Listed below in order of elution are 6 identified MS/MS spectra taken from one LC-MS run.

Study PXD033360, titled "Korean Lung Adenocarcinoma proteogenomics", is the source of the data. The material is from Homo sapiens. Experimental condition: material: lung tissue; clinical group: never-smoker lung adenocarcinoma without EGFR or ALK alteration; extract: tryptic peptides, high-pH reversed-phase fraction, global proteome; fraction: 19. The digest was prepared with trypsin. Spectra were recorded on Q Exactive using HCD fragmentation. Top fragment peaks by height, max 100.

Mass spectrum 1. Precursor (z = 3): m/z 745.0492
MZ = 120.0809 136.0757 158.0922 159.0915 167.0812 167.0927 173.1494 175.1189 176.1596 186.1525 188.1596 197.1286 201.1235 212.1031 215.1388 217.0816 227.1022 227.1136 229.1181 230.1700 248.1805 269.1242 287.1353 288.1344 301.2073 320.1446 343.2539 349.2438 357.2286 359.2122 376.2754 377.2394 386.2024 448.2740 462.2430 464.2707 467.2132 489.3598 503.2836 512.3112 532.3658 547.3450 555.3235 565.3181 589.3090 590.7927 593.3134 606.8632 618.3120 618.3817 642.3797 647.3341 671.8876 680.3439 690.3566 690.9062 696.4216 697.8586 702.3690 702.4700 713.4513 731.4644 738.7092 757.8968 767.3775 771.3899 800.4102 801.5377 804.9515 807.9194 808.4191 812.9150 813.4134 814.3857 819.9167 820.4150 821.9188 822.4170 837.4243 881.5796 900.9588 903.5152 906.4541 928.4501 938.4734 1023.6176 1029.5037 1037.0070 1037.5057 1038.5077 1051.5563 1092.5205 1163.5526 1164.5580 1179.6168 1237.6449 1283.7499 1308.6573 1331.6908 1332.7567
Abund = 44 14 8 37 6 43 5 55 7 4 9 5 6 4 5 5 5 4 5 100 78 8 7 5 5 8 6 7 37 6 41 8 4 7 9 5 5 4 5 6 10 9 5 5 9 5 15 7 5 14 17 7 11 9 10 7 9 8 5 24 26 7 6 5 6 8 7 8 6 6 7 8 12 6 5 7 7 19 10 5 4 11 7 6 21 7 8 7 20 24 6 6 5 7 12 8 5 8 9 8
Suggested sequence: [+229.1629]-FSESSREGAITFTWVER selected as M+2 (confidence 0.99)
PTMs: a TMT 6/10/11-plex tag on the N-terminus
Observed mass: 2232.126 Da (M+2 peak)
Ions assigned: [(120.0809, "imm(F)"), (158.0922, "y1-17"), (159.0915, "imm(W)"), (175.1189, "y1"), (230.1700, "tag ion"), (287.1353, "y2-17"), (349.2438, "a1"), (377.2394, "b1"), (386.2024, "y3-17"), (462.2430, "b6^2+"), (464.2707, "b2"), (565.3181, "a3"), (589.3090, "y4"), (590.7927, "b9^2+"), (593.3134, "b3"), (647.3341, "b10^2+"), (680.3439, "b4"), (690.3566, "y5"), (697.8586, "b11^2+"), (738.7092, "precursor-17^3+"), (767.3775, "b5"), (771.3899, "b12^2+"), (812.9150, "b13-18^2+"), (813.4134, "b13-18^2+ 13C"), (819.9167, "y14^2+"), (820.4150, "y14^2+ 13C"), (821.9188, "b13^2+"), (822.4170, "b13^2+ 13C"), (837.4243, "y6"), (906.4541, "b6-17"), (938.4734, "y7"), (1051.5563, "y8"), (1092.5205, "b8-17"), (1163.5526, "b9-17"), (1164.5580, "b9-17 13C"), (1179.6168, "y10"), (1308.6573, "y11")]

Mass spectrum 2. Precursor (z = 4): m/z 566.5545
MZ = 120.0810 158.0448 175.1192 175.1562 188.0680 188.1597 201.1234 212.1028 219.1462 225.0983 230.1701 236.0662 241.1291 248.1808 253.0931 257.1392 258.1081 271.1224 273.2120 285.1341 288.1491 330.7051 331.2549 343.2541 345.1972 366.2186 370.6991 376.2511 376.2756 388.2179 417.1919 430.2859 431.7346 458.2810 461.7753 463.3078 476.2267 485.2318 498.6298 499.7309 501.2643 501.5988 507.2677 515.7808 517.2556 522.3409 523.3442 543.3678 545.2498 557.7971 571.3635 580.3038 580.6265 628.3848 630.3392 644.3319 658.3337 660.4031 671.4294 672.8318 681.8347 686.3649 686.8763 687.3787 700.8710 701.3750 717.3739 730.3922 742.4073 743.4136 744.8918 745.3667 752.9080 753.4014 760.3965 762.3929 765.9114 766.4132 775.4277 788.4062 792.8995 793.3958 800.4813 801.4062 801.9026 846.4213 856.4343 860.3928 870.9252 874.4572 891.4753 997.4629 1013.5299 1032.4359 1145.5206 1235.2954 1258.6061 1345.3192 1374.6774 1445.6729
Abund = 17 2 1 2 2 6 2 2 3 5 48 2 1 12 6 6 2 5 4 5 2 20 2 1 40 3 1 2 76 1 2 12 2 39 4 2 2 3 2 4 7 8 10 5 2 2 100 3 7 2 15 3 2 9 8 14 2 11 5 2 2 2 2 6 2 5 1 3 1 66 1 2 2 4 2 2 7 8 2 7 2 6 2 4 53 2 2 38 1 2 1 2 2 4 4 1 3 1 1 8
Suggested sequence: [+229.1629]-DLIGDMREQLSDHFK[+229.1629] selected as M+1 (confidence 0.99)
PTMs: a TMT 6/10/11-plex tag on the N-terminus and a TMT 6/10/11-plex tag on K15
Observed mass: 2262.189 Da (M+1 peak)
Ions assigned: [(120.0810, "imm(F)"), (201.1234, "internal LS"), (225.0983, "internal DH-28"), (230.1701, "tag ion"), (253.0931, "internal DH"), (257.1392, "internal HF-28"), (258.1081, "internal EQ"), (285.1341, "internal HF"), (288.1491, "internal MR"), (330.7051, "y3^2+"), (345.1972, "b1"), (376.2756, "y1"), (388.2179, "y4^2+"), (417.1919, "internal MRE"), (430.2859, "a2"), (431.7346, "y5^2+"), (458.2810, "b2"), (507.2677, "y10^3+"), (515.7808, "b7^2+"), (523.3442, "y2"), (543.3678, "a3"), (545.2498, "internal MREQ"), (571.3635, "b3"), (580.3038, "b8^2+"), (580.6265, "b13^3+"), (628.3848, "b4"), (644.3319, "b9^2+"), (660.4031, "y3"), (686.3649, "y9-17^2+"), (700.8710, "b10^2+"), (701.3750, "b10^2+ 13C"), (743.4136, "b5"), (760.3965, "y10^2+"), (775.4277, "y4"), (792.8995, "b12-18^2+"), (793.3958, "b12-17^2+"), (801.9026, "b12^2+"), (846.4213, "y12^2+"), (874.4572, "b6"), (1013.5299, "b7-17")]

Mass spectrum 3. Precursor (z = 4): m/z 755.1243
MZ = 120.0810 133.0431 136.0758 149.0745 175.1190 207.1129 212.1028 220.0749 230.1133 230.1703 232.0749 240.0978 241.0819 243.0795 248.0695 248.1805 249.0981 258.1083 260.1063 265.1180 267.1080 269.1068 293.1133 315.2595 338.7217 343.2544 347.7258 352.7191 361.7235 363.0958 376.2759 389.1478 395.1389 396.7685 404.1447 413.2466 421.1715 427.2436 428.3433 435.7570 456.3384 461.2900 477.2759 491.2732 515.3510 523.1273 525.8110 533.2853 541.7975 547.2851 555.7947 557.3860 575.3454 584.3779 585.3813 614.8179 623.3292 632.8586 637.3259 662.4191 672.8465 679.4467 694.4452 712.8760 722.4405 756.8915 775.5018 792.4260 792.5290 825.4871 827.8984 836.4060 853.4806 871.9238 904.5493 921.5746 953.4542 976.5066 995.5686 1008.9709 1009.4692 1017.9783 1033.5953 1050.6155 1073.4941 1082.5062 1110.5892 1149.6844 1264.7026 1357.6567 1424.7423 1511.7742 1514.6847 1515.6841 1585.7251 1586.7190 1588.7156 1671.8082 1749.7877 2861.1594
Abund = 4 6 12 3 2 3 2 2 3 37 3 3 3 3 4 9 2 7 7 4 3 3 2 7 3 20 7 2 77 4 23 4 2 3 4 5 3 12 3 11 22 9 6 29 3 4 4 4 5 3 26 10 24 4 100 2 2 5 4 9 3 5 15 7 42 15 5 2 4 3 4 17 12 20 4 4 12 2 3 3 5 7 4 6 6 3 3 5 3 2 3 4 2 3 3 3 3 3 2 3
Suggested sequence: [+229.1629]-LIEHMQEYAC[+57.0215]SC[+57.0215]DVEEIFRK[+229.1629] selected as M+2 (confidence 0.99)
PTMs: a TMT 6/10/11-plex tag on the N-terminus, carbamidomethylation on C10, carbamidomethylation on C12 and a TMT 6/10/11-plex tag on K20
Observed mass: 3016.468 Da (M+2 peak)
Ions assigned: [(120.0810, "imm(F)"), (133.0431, "imm(C(cam))"), (136.0758, "imm(Y)"), (220.0749, "internal C[+57.0215]S-28"), (230.1133, "internal QE-28"), (230.1703, "tag ion"), (232.0749, "internal AC[+57.0215]"), (240.0978, "internal QE-18"), (248.0695, "internal C[+57.0215]S"), (249.0981, "internal EH-18"), (258.1083, "internal QE"), (260.1063, "internal MQ"), (265.1180, "internal EY-28"), (267.1080, "internal EH"), (269.1068, "internal HM"), (293.1133, "internal EY"), (315.2595, "a1"), (343.2544, "b1"), (352.7191, "b4-18^2+"), (361.7235, "b4^2+"), (363.0958, "internal SC[+57.0215]D"), (376.2759, "y1"), (389.1478, "internal MQE"), (395.1389, "internal YAC[+57.0215]"), (396.7685, "y4^2+"), (421.1715, "internal QEY"), (427.2436, "b5^2+"), (428.3433, "a2"), (456.3384, "b2"), (461.2900, "y5^2+"), (491.2732, "b6^2+"), (515.3510, "y2-17"), (523.1273, "internal C[+57.0215]SC[+57.0215]D"), (525.8110, "y6^2+"), (547.2851, "b7-17^2+"), (555.7947, "b7^2+"), (557.3860, "a3"), (575.3454, "y7^2+"), (585.3813, "b3"), (632.8586, "y8^2+"), (637.3259, "b8^2+"), (662.4191, "y3-17"), (672.8465, "b9^2+"), (679.4467, "y3"), (694.4452, "a4"), (712.8760, "y9^2+"), (722.4405, "b4"), (775.5018, "y4-17"), (792.5290, "y4"), (825.4871, "a5"), (827.8984, "y11-17^2+"), (836.4060, "y11^2+"), (853.4806, "b5"), (871.9238, "y12^2+"), (904.5493, "y5-17"), (921.5746, "y5"), (953.4542, "y13^2+"), (1008.9709, "y14-18^2+"), (1009.4692, "y14-17^2+"), (1017.9783, "y14^2+"), (1033.5953, "y6-17"), (1050.6155, "y6"), (1073.4941, "y15-17^2+"), (1110.5892, "b7"), (1149.6844, "y7"), (1264.7026, "y8"), (1424.7423, "y9"), (1511.7742, "y10"), (1671.8082, "y11")]

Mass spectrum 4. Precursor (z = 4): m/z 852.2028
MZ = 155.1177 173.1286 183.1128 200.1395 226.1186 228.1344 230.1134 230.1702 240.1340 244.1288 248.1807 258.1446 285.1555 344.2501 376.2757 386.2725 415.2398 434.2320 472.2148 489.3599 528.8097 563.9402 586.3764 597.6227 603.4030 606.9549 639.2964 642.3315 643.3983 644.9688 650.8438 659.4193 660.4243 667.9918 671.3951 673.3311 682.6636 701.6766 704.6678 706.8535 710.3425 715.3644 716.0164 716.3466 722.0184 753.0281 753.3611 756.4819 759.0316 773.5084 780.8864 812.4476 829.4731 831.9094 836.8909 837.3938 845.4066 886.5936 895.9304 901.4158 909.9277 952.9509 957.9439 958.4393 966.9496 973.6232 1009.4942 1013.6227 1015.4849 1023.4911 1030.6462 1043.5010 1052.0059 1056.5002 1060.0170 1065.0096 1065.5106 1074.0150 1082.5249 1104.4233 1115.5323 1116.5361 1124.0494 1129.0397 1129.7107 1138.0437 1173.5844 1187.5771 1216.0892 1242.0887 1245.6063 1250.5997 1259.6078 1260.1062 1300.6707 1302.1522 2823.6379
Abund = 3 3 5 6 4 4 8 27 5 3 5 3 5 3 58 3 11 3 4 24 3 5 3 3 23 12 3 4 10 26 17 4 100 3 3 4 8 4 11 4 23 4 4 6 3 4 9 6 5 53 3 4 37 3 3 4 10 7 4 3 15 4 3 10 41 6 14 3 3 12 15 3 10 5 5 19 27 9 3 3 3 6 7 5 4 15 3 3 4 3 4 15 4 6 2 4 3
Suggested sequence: [+229.1629]-RITNDAREDEMEENLTQVGSILGNLK[+229.1629] selected as M+2 (confidence 0.99)
PTMs: a TMT 6/10/11-plex tag on the N-terminus and a TMT 6/10/11-plex tag on K26
Observed mass: 3404.782 Da (M+2 peak)
Ions assigned: [(200.1395, "internal NL-28"), (226.1186, "internal VGS-18"), (228.1344, "internal NL"), (230.1134, "internal TQ"), (230.1702, "tag ion"), (240.1340, "internal GSI-18"), (244.1288, "internal VGS"), (258.1446, "internal GSI"), (285.1555, "internal QVG"), (376.2757, "y1"), (386.2725, "b1"), (415.2398, "b5^2+"), (434.2320, "b9^3+"), (472.2148, "internal DARE"), (489.3599, "y2"), (528.8097, "b7^2+"), (563.9402, "b12^3+"), (586.3764, "y3-17"), (603.4030, "y3"), (606.9549, "b13^3+"), (642.3315, "b9-17^2+"), (643.3983, "y4-17"), (644.9688, "b14^3+"), (650.8438, "b9^2+"), (660.4243, "y4"), (671.3951, "y11-17^2+"), (682.6636, "b15^3+"), (706.8535, "b10-17^2+"), (715.3644, "b10^2+"), (716.3466, "b16^3+"), (756.4819, "y5-17"), (759.0316, "b17^3+"), (773.5084, "y5"), (780.8864, "b11^2+"), (812.4476, "b5-17"), (829.4731, "b5"), (836.8909, "b12-17^2+"), (837.3938, "b12-17^2+ 13C"), (845.4066, "b12^2+"), (886.5936, "y6"), (901.4158, "b13-17^2+"), (909.9277, "b13^2+"), (957.9439, "b14-18^2+"), (958.4393, "b14-17^2+"), (966.9496, "b14^2+"), (973.6232, "y7"), (1013.6227, "y8-17"), (1023.4911, "b15^2+"), (1030.6462, "y8"), (1065.0096, "b16-18^2+"), (1065.5106, "b16-17^2+"), (1074.0150, "b16^2+"), (1129.0397, "b17-18^2+"), (1129.7107, "y9"), (1138.0437, "b17^2+"), (1187.5771, "b18^2+"), (1216.0892, "b19^2+"), (1250.5997, "b20-18^2+"), (1259.6078, "b20^2+"), (1260.1062, "b20^2+ 13C"), (1300.6707, "b9")]

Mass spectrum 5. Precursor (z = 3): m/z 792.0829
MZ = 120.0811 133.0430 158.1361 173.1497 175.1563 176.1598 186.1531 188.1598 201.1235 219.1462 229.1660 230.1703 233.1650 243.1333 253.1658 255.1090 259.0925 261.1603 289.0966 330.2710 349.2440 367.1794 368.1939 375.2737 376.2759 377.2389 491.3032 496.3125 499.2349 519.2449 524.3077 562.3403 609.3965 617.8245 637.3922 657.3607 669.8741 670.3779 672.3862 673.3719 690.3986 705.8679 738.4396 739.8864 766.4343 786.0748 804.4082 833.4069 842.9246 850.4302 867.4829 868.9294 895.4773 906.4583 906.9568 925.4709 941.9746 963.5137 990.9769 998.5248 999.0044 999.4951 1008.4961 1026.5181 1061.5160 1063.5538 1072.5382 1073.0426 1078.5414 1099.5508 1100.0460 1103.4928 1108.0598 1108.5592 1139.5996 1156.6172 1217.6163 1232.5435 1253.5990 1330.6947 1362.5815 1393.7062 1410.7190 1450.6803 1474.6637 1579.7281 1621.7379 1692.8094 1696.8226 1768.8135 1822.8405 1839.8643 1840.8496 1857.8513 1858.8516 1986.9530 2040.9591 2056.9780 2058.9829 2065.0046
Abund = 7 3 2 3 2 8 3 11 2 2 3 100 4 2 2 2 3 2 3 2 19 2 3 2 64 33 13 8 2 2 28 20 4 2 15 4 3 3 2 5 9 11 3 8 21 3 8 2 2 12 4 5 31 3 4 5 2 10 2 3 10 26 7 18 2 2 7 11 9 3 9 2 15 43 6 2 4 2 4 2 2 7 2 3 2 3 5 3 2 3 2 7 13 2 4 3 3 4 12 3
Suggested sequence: [+229.1629]-FFIEEMIRDLC[+57.0215]QADK[+229.1629] selected as M+1 (confidence 0.99)
PTMs: a TMT 6/10/11-plex tag on the N-terminus, carbamidomethylation on C11 and a TMT 6/10/11-plex tag on K15
Observed mass: 2373.227 Da (M+1 peak)
Ions assigned: [(120.0811, "imm(F)"), (133.0430, "imm(C(cam))"), (230.1703, "tag ion"), (233.1650, "internal FI-28"), (243.1333, "internal IE"), (259.0925, "internal EE"), (261.1603, "internal FI"), (289.0966, "internal C[+57.0215]Q"), (349.2440, "a1"), (376.2759, "y1"), (377.2389, "b1"), (491.3032, "y2"), (496.3125, "a2"), (519.2449, "internal FIEE"), (524.3077, "b2"), (562.3403, "y3"), (609.3965, "a3"), (617.8245, "y8^2+"), (637.3922, "b3"), (672.3862, "y4-18"), (673.3719, "y4-17"), (690.3986, "y4"), (705.8679, "b9^2+"), (738.4396, "a4"), (739.8864, "y10^2+"), (766.4343, "b4"), (786.0748, "precursor-17^3+"), (804.4082, "y11^2+"), (833.4069, "y5-17"), (850.4302, "y5"), (867.4829, "a5"), (868.9294, "y12^2+"), (895.4773, "b5"), (906.4583, "b12^2+"), (906.9568, "b12^2+ 13C"), (925.4709, "y13^2+"), (941.9746, "b13^2+"), (963.5137, "y6"), (990.9769, "b14-17^2+"), (998.5248, "a6"), (999.0044, "y14^2+"), (999.4951, "b14^2+"), (1026.5181, "b6"), (1061.5160, "y7-17"), (1078.5414, "y7"), (1139.5996, "b7"), (1217.6163, "y8-17"), (1330.6947, "y9-17"), (1393.7062, "b9-17"), (1410.7190, "b9")]

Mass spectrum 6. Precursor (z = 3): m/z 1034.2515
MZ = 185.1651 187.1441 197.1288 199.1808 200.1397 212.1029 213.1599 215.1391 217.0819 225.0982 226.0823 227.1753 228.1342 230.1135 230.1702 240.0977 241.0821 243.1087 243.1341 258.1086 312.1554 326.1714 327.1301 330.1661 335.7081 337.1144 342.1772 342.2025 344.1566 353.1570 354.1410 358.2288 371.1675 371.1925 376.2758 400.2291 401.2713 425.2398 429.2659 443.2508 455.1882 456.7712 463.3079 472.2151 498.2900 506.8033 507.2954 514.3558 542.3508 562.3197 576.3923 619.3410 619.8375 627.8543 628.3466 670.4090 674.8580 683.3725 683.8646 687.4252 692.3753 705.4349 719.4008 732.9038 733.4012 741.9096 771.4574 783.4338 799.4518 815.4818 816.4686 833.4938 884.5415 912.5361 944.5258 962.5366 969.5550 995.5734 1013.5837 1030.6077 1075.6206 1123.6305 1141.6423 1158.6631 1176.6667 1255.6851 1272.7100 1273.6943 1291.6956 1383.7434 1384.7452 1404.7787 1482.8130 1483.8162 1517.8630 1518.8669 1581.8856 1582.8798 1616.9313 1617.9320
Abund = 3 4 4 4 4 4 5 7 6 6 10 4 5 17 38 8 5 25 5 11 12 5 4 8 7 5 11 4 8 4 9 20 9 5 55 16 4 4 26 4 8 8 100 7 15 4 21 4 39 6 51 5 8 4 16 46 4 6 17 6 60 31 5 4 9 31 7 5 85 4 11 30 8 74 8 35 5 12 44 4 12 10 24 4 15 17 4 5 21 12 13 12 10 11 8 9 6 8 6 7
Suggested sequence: [+229.1629]-QALQELTQNQVVLLDTLEQEISK[+229.1629] selected as M+2 (confidence 0.99)
PTMs: a TMT 6/10/11-plex tag on the N-terminus and a TMT 6/10/11-plex tag on K23
Observed mass: 3099.733 Da (M+2 peak)
Ions assigned: [(185.1651, "internal VL-28"), (187.1441, "internal LT-28"), (197.1288, "internal LT-18"), (199.1808, "internal LL-28"), (200.1397, "internal QV-28"), (212.1029, "internal TQ-18"), (213.1599, "internal VL"), (215.1391, "internal LT"), (217.0819, "internal DT"), (227.1753, "internal LL"), (228.1342, "internal QV"), (230.1135, "internal TQ"), (230.1702, "tag ion"), (240.0977, "internal QE-18"), (243.1087, "internal QN"), (243.1341, "internal EL"), (258.1086, "internal QE"), (312.1554, "internal LDT-18"), (330.1661, "internal LDT"), (342.1772, "internal NQV"), (342.2025, "internal LLD"), (344.1566, "internal TQN"), (358.2288, "b1"), (371.1675, "internal QNQ"), (371.1925, "internal LQE"), (376.2758, "y1"), (401.2713, "a2"), (429.2659, "b2"), (443.2508, "internal LLDT"), (463.3079, "y2"), (472.2151, "internal TQNQ"), (514.3558, "a3"), (542.3508, "b3"), (576.3923, "y3"), (670.4090, "b4"), (687.4252, "y4-18"), (705.4349, "y4"), (771.4574, "a5"), (799.4518, "b5"), (815.4818, "y5-18"), (816.4686, "y5-17"), (833.4938, "y5"), (884.5415, "a6"), (912.5361, "b6"), (944.5258, "y6-18"), (962.5366, "y6"), (995.5734, "b7-18"), (1013.5837, "b7"), (1075.6206, "y7"), (1123.6305, "b8-18"), (1141.6423, "b8"), (1158.6631, "y8-18"), (1176.6667, "y8"), (1255.6851, "b9"), (1273.6943, "y9-18"), (1291.6956, "y9"), (1383.7434, "b10"), (1384.7452, "b10 13C"), (1404.7787, "y10"), (1482.8130, "b11"), (1483.8162, "b11 13C"), (1517.8630, "y11"), (1518.8669, "y11 13C"), (1581.8856, "b12"), (1582.8798, "b12 13C"), (1616.9313, "y12"), (1617.9320, "y12 13C")]